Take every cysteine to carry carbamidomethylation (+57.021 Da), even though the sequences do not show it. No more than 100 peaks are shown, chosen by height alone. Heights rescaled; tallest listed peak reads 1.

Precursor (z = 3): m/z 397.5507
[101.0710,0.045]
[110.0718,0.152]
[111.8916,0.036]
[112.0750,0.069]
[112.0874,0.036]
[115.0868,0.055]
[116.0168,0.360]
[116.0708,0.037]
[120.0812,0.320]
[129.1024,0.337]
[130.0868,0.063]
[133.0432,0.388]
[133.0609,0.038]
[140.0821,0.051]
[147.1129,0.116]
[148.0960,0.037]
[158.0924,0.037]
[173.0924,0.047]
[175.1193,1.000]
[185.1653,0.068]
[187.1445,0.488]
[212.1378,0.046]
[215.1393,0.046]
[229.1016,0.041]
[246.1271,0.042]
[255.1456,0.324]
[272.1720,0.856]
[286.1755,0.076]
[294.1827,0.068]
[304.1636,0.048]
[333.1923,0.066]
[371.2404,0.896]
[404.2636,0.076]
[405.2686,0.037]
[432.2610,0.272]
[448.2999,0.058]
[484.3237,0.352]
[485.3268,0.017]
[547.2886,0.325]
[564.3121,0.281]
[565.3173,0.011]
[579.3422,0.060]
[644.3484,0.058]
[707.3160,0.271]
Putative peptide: KGFVDCIVPR
Match confidence: 99%
Mods: only the fixed ones; Calculated mass: 1189.6278 Da; Bond coverage: 7 of 9; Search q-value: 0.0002; Order not shown by the fragments: K1-F3
Explained peaks:
175.12,y1
272.17,y2
371.24,y3
484.32,y4
333.19,b3
432.26,b4
547.29,b5
707.32,b6
158.09,y1-NH3
255.15,y2-NH3
404.26,a4
304.16,int(GFV)
112.09,immonium R-NH3
120.08,immonium F
133.04,immonium C(cam)
405.27,a4 M+1
485.33,y4 M+1

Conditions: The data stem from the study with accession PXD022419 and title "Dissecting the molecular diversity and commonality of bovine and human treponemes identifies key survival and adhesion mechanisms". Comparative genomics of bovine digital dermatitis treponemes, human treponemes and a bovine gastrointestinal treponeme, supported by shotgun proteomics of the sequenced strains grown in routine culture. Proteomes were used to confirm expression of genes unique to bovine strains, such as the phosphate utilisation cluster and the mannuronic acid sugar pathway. Sample details: organism: Treponema pedis; material: cell pellet. Enzyme: trypsin. MS used: Q Exactive.